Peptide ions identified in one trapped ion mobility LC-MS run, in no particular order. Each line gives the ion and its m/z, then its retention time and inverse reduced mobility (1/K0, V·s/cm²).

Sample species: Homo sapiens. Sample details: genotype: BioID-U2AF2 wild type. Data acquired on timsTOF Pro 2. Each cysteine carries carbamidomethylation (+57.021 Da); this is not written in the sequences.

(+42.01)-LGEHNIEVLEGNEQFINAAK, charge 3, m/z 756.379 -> 1/K0 1.038, RT 69.6 min
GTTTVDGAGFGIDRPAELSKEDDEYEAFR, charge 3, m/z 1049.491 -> 1/K0 1.131, RT 70.1 min
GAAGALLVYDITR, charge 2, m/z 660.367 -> 1/K0 1.017, RT 75.8 min
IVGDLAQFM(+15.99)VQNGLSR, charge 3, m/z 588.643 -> 1/K0 0.876, RT 74.1 min
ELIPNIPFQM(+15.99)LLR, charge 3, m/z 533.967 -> 1/K0 0.828, RT 98.5 min
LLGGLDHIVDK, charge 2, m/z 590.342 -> 1/K0 0.949, RT 62.2 min
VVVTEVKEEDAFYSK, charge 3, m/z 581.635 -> 1/K0 0.890, RT 55.1 min
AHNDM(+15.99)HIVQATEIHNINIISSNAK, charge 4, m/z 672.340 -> 1/K0 0.979, RT 56.4 min
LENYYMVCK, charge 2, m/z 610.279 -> 1/K0 0.938, RT 51.0 min
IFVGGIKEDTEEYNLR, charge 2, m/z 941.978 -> 1/K0 1.240, RT 62.1 min
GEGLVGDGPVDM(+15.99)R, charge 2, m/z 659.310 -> 1/K0 0.969, RT 46.1 min
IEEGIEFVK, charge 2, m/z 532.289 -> 1/K0 0.885, RT 58.3 min
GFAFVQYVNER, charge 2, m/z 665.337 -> 1/K0 0.992, RT 71.4 min
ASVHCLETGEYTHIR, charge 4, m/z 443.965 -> 1/K0 0.793, RT 42.9 min
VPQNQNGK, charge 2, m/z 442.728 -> 1/K0 0.779, RT 8.3 min
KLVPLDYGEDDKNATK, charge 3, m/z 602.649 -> 1/K0 0.903, RT 44.4 min
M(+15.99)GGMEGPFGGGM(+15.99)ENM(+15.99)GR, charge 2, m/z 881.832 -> 1/K0 1.084, RT 41.6 min
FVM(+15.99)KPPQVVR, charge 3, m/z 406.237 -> 1/K0 0.767, RT 38.6 min
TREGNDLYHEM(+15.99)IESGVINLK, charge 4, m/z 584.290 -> 1/K0 0.882, RT 60.5 min
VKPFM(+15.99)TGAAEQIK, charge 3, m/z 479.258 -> 1/K0 0.841, RT 40.0 min
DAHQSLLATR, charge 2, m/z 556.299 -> 1/K0 0.909, RT 34.0 min
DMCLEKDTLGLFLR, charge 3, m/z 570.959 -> 1/K0 0.865, RT 89.4 min
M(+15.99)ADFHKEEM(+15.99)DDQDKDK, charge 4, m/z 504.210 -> 1/K0 0.757, RT 24.1 min
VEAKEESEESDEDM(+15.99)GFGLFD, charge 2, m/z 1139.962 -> 1/K0 1.182, RT 73.2 min
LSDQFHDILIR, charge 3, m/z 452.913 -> 1/K0 0.781, RT 63.4 min
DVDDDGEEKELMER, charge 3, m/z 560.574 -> 1/K0 0.891, RT 48.0 min
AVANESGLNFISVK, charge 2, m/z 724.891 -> 1/K0 1.020, RT 68.0 min
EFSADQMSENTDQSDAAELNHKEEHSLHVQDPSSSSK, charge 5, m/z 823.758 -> 1/K0 1.059, RT 51.4 min
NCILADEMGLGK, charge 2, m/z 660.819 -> 1/K0 0.977, RT 66.7 min
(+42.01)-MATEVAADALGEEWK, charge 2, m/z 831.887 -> 1/K0 1.063, RT 66.8 min
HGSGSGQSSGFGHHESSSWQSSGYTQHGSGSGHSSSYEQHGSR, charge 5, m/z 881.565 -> 1/K0 1.063, RT 26.0 min
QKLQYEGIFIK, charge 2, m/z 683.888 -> 1/K0 1.012, RT 59.6 min
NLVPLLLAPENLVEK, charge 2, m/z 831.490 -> 1/K0 1.083, RT 96.8 min
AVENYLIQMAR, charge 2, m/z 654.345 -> 1/K0 0.960, RT 69.7 min
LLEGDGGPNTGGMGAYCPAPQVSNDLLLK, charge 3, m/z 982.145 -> 1/K0 1.022, RT 83.5 min
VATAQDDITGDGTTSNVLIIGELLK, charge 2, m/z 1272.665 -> 1/K0 1.326, RT 98.3 min
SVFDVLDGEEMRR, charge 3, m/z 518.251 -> 1/K0 0.841, RT 72.7 min
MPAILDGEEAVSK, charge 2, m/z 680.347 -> 1/K0 1.003, RT 62.1 min
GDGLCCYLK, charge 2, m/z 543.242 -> 1/K0 0.902, RT 54.5 min
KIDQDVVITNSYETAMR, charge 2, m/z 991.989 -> 1/K0 1.185, RT 60.2 min
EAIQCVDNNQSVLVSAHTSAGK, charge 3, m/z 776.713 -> 1/K0 1.032, RT 51.6 min
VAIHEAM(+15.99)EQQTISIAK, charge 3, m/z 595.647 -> 1/K0 0.892, RT 47.0 min
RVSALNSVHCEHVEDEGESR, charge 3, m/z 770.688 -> 1/K0 0.947, RT 31.7 min
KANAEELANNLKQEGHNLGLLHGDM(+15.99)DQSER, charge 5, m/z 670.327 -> 1/K0 0.956, RT 61.0 min
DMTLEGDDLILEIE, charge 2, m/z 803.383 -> 1/K0 1.072, RT 103.3 min
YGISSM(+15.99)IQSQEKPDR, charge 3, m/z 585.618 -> 1/K0 0.893, RT 39.9 min
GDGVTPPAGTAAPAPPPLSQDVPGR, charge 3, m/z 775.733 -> 1/K0 0.941, RT 66.9 min
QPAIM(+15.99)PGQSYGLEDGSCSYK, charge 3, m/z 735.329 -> 1/K0 1.013, RT 57.2 min